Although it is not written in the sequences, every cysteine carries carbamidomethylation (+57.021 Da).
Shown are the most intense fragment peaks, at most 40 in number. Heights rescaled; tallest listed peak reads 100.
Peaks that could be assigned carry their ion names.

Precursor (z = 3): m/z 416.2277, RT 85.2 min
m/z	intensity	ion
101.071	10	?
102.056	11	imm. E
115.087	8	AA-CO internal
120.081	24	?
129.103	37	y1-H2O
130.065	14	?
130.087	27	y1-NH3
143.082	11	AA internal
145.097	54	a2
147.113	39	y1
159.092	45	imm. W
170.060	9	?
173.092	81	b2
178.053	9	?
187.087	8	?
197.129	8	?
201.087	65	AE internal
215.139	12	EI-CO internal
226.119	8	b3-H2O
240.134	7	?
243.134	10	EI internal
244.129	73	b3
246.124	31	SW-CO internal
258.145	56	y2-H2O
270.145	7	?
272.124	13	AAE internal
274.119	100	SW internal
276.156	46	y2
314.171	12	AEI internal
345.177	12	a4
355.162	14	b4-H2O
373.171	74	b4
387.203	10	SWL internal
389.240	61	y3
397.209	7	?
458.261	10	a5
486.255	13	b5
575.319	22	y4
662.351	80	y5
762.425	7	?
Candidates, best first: {"TAAEIVSWLEK": "very high, 99%"}
PTMs: none
Bonds covered: 9 of 10
Residues whose order the peaks leave open: T1-A2

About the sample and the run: The digestion used trypsin. These spectra were measured on Q Exactive.